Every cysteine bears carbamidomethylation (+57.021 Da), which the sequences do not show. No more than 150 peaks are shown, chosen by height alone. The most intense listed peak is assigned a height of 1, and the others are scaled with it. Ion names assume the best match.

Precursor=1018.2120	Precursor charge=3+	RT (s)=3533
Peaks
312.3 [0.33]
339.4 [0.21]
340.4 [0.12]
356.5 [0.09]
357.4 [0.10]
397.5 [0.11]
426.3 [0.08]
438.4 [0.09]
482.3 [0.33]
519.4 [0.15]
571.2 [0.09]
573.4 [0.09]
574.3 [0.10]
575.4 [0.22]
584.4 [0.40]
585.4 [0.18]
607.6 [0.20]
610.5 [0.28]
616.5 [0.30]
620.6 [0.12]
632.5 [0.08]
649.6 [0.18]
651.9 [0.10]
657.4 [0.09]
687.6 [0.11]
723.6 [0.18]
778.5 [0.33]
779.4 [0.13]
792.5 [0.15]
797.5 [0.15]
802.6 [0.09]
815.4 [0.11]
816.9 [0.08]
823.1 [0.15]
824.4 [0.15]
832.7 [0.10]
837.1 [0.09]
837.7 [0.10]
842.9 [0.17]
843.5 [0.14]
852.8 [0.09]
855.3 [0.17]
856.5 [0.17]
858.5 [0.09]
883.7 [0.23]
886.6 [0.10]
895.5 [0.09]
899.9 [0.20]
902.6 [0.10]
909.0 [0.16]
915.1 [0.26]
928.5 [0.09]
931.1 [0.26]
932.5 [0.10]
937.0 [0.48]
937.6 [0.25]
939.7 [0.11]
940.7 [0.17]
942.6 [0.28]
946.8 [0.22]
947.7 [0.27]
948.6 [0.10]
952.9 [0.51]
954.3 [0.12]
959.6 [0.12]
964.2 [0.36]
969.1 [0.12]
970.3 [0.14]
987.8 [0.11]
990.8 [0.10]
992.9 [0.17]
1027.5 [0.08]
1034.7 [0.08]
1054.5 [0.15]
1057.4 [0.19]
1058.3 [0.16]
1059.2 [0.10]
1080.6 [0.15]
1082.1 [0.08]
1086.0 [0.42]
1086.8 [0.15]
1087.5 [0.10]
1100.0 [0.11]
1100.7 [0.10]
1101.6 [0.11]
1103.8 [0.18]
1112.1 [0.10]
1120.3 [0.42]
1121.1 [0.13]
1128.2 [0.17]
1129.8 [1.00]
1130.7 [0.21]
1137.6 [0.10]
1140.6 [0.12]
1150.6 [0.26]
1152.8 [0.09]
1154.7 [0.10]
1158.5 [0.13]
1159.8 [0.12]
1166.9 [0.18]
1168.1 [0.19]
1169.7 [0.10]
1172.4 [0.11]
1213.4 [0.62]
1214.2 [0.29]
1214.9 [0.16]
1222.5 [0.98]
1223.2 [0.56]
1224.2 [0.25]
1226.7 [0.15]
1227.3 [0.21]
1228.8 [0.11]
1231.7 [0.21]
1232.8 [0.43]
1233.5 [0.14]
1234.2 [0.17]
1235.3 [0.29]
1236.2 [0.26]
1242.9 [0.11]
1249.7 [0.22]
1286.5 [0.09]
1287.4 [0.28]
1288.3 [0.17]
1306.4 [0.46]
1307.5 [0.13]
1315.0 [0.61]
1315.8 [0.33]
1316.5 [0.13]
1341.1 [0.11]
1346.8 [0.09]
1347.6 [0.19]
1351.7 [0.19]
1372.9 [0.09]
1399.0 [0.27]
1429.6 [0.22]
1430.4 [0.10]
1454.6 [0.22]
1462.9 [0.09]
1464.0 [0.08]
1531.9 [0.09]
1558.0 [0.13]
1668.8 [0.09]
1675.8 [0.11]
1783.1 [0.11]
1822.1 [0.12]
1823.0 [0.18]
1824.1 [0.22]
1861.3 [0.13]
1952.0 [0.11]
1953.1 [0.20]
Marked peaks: 584.4 y5 | 1231.7 y10 | 616.5 y10++ | 1346.8 y11 | 1057.4 y18++ | 1086.0 y19++ | 1222.5 y21++ | 1286.5 y22++ | 1315.0 y23++ | 952.9 y25+++ | 312.3 b3 | 482.3 b5 | 610.5 b6 | 940.7 b9 | 519.4 b10++ | 1150.6 b11 | 1822.1 b17 | 1166.9 b21++ | 1235.3 b22++ | 1120.3 y20-H2O++ | 1213.4 y21-H2O++ | 778.5 b21+++ or b7-H2O | 585.4 y5 isotope
Leading candidate: PVDLGKWSGPLSLQEVDERPQHPLQVK (prob. 0.99)
Molecular formula: C137H218N38O41; Calculated monoisotopic mass: 3051.6142 Da; Precursor mass error: +0.0 ppm; Cleavages seen: 13 of 26; Precursor neutral mass: 3051.614 Da; Residues whose order the peaks leave open: P1-V2, W7-S8, S12-V16, E18-Q21, P23-K27

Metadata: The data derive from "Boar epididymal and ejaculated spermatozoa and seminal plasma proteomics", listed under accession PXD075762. The biological material was derived from Sus scrofa domesticus. Proteolysis: trypsin. Fragmentation by CID; spectra measured on LTQ Orbitrap Velos. Expect fragment mass errors of up to 0.5 m/z.